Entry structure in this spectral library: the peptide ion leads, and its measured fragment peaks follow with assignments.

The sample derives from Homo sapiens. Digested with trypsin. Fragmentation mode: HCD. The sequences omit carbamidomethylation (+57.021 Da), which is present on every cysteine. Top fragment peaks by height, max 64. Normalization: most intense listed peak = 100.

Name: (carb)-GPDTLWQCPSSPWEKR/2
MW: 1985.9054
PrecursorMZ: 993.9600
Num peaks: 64
155.081 6
159.092 22 imm W
175.119 35 y1
212.103 7
213.087 4 int(PD)
226.119 5
270.108 7
283.140 5
296.123 22 int(PDT-H2O)
298.118 4
303.213 27 y2
313.116 5 b3
314.134 29 int(PDT)
315.143 7 int(WQ)
325.188 13
353.147 20
366.176 4
369.139 4
370.136 5
370.210 16
371.157 6
379.126 5
396.152 66 b4-H2O
396.227 6
397.142 14
409.209 5
414.161 32 b4
456.247 4
466.236 4
475.175 7 int(WQC)
492.210 6
509.236 30 b5-H2O
510.228 12
527.247 14 b5
527.357 6
585.307 5
613.296 4 int(PDTLW)
690.357 23
692.370 4
713.327 14 b6
715.391 34 y5
731.344 5
802.434 5
889.444 4 y7
909.418 4
944.446 5
972.459 6
986.505 100 y8
995.630 4
1086.552 6
1129.510 6 y9-NH3
1146.539 68 y9
1184.619 7
1256.590 5 y10-H2O
1257.581 24 y10-NH3
1258.564 14
1274.594 51 y10
1292.646 5
1364.643 12
1443.652 4 y11-NH3
1460.673 67 y11
1477.723 6
1573.759 5 y12
1574.779 7
Certainty: 99%

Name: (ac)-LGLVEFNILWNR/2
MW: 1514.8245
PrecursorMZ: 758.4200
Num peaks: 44
154.122 36
157.133 14
158.093 19 y1-NH3
159.091 13 imm W
160.323 12
161.371 11
171.149 20
173.172 10
175.119 63 y1
182.154 17
185.165 22
187.106 14
196.168 13
199.181 25
201.121 14
206.153 16
211.144 18
213.123 67 b2
239.095 17
239.211 60
249.122 20
258.142 19
259.109 18
262.149 17
278.182 13
289.161 19 y2
296.163 14
299.060 62
326.207 64 b3
352.295 28
359.028 27
368.330 16
373.149 30
475.240 22 y3
509.784 17
547.772 20
548.774 23
577.754 18
588.319 27 y4
962.511 59 y7
1091.556 100 y8
1191.646 23
1483.749 26
1524.821 24
Certainty: 99%

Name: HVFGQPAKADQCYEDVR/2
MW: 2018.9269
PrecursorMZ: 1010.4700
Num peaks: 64
101.072 8 imm Q
110.072 75 imm H
120.081 9 imm F
129.102 16
138.055 6
138.066 6
142.097 3
158.092 5 y1-NH3
164.118 21
169.097 4 int(PA)
175.119 21 y1
192.113 4
200.139 2 int(AK)
209.140 99 a2
219.149 4 int(VF-CO)
235.118 2
237.135 87 b2
247.144 6 int(VF)
257.161 6 y2-NH3
274.187 100 y2
297.190 9 int(PAK)
321.193 3
333.155 6 int(FGQ)
366.192 48 b3-H2O
384.205 9 b3
389.215 7 y3
441.226 6 b4
442.224 4
458.251 19
470.216 5
541.288 12 a5
569.283 27 b5
611.318 2 int(PAKADQ)
642.285 4 y10++
681.317 4 y5
726.335 14 y12++
737.367 2 b7
781.850 3 y13-NH3++
815.401 2
841.353 4 y6
865.467 2 b8
883.881 2
892.408 14 y15++
901.891 2
942.437 3
951.384 5
952.389 8 y7-NH3
969.410 25 y7
1051.528 4 b10
1084.433 9 y8
1150.710 2
1155.471 21 y9
1178.472 10
1283.571 8 y10
1284.555 6
1354.610 6 y11
1355.592 4
1434.624 4 y12-NH3
1451.659 55 y12
1498.840 2
1510.606 4
1636.749 8 y14
1637.735 9
1783.806 13 y15
Certainty: 99%

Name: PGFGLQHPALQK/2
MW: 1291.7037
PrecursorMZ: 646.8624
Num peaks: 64
120.082 24 imm F
127.088 10 a2
129.103 20 y1-H2O
130.087 12 y1-NH3
147.114 16 y1
155.082 44 b2
169.098 14 int(PA)
235.122 9 int(HP)
239.151 9
240.135 10
242.151 13 int(LQ)
257.162 17 y2-H2O
258.146 30 y2-NH3
262.120 8 int(GFG)
275.174 15 y2
282.183 10 int(PAL)
288.147 11
302.152 14 b3
331.178 12 a4
347.210 7 y6++
359.173 18 b4
388.258 18 y3
410.243 18 int(PALQ)
428.255 7
436.231 7 int(GLQH)
439.240 8
444.265 29 a5
453.239 13 b9++
459.296 14 y4
470.206 11
472.257 10 b5
486.296 10
539.325 7 y5-NH3
544.893 7
547.302 9
555.304 8
556.349 100 y5
569.830 7 y10++
583.307 10
598.337 7 y11++
600.319 17 b6
640.322 10
675.396 24
693.409 27 y6
709.380 17 a7
717.405 7
719.368 8 b7-H2O
720.356 7 b7-NH3
737.377 59 b7
772.431 7
773.429 9
803.463 9
804.444 17 y7-NH3
821.471 9 y7
845.476 7
859.466 7
860.459 12
905.466 13 b9
934.553 7 y8
990.555 8 a10
991.573 27 y9
1018.550 19 b10
1146.620 9 b11
1195.669 9 y11
Certainty: 99%